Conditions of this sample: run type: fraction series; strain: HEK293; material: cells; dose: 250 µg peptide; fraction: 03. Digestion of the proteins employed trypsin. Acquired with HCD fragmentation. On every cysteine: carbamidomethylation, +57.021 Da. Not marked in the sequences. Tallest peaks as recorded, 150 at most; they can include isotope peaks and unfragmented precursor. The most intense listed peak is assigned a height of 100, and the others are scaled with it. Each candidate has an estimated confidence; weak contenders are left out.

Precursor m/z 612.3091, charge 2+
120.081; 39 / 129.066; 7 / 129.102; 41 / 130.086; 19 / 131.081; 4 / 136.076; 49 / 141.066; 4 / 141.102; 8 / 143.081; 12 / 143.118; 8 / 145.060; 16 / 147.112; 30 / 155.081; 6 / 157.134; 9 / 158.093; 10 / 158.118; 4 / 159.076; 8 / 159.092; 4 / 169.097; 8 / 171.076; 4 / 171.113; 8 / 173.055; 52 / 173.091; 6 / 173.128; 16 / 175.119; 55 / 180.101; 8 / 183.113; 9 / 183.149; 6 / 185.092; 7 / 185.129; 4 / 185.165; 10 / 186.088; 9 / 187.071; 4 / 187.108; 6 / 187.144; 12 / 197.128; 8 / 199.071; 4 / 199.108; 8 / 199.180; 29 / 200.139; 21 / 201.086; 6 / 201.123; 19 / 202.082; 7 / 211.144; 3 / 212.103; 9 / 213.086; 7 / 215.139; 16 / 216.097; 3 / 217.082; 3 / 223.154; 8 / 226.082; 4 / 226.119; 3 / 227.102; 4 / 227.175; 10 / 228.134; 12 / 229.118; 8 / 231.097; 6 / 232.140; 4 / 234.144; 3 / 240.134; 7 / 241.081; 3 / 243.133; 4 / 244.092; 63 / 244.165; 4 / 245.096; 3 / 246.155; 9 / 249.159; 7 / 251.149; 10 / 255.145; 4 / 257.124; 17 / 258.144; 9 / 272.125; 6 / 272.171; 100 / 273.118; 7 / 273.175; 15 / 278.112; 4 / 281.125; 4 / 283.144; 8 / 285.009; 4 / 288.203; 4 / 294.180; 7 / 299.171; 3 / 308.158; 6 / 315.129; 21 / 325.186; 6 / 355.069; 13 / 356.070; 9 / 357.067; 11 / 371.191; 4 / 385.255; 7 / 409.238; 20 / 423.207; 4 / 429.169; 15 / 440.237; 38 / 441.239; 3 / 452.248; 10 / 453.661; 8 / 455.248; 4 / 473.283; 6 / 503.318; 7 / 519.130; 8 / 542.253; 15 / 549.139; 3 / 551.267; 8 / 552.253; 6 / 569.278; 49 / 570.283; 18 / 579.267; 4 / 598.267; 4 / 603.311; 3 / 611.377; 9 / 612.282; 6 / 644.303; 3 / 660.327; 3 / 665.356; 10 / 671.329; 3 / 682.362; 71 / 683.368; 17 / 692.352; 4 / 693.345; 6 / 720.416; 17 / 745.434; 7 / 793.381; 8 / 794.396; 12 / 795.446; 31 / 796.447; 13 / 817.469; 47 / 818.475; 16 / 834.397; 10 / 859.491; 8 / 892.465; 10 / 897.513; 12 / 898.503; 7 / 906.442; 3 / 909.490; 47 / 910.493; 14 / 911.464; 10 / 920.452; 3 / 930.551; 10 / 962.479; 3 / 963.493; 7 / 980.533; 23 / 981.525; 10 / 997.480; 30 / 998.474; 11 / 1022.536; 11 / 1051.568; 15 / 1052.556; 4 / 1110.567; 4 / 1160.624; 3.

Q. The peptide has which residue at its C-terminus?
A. That is arginine (R).

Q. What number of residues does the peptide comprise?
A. It has 11 residues.

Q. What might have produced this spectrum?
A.
* [+43.0058]-EAANLLEGHAR | 99%

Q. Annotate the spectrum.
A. 682.362 (y6); 244.092 (b2); 175.119 (y1); 173.055 (b1); 569.278 (y5); 909.490 (y8); 440.237 (y4); 795.446 (y7); 980.533 (y9); 315.129 (b3); 570.283 (y5 13C); 683.368 (y6 13C); 257.124 (int(AAN)); 145.060 (a1); 1051.568 (y10); 542.253 (b5); 429.169 (b4); 910.493 (y8 13C); 796.447 (y7 13C); 892.465 (y8-NH3); 158.093 (y1-NH3); 246.155 (y2); 551.267 (y5-H2O); 963.493 (y9-NH3); 552.253 (y5-NH3); 226.082 (b2-H2O); 423.207 (y4-NH3); 455.248 (y8²⁺); 245.096 (b2 13C); 216.097 (a2); 441.239 (y4 13C); 299.171 (int(ANL))

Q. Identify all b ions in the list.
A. b1, b2, b3, b4 and b5.

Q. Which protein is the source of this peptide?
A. Golgi integral membrane protein 4 (GOLIM4, O00461), residues 380 to 390.

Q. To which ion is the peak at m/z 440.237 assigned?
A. At m/z 440.237 the ion is y4, which denotes the last 4 residues (GHAR), charge 1+.

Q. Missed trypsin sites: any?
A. None.